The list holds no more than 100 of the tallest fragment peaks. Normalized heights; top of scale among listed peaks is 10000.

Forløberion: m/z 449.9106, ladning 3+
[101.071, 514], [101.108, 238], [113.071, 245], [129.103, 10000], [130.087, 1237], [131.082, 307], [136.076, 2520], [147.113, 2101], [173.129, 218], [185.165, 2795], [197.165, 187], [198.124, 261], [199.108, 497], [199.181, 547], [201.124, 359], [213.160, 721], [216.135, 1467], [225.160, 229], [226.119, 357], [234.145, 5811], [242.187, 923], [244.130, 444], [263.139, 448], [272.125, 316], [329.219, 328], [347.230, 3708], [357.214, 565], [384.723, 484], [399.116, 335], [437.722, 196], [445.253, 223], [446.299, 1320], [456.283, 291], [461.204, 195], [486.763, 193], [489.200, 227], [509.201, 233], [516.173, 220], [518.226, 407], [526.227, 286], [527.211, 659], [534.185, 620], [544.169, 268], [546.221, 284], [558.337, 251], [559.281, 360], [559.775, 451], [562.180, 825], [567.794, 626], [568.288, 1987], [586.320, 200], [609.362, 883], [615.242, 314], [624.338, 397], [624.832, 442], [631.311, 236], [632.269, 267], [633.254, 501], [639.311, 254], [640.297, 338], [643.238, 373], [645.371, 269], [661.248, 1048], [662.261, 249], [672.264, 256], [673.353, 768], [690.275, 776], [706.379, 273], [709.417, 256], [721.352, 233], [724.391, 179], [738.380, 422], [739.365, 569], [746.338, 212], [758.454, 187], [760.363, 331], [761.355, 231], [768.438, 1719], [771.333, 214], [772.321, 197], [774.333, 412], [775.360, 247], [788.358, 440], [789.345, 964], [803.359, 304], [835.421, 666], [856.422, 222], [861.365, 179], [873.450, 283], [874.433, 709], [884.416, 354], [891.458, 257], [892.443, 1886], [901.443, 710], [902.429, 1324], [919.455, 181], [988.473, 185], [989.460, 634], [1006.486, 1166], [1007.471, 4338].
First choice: VIKN[+0.9840]NNPYKEK (prob. 85%)
Modified residues: deamidation on N4
Monoisotopic mass: 1346.7194 Da
Error: -7.0 ppm
Intensity explained: 41%
Bond coverage: 5 of 10
Neutral mass: 1346.710 Da
Residues whose order the peaks leave open: N5-E10
Peak identities:
- y1, 147.113
- y7, 892.443
- y8, 1007.471
- y9++, 568.288
- y10++, 624.832
- b2, 213.160
- b4, 456.283
- y1-H2O, 129.103
- y1-NH3, 130.087
- y7-H2O, 874.433
- y7-H2O++, 437.722
- y8-H2O, 989.460
- y9-H2O++, 559.281
- y9-NH3++, 559.775
- a2, 185.165
- internal-IKN[+0.9840], 357.214
- imm. K, 101.108
- imm. Y, 136.076

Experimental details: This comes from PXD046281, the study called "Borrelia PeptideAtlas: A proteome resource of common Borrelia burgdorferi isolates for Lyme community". Derived from Borreliella burgdorferi. Conditions of this sample: run type: fraction series; strain: B31-5A4; extract: total proteome, high pH reversed-phase fractionation; fraction: fraction 13.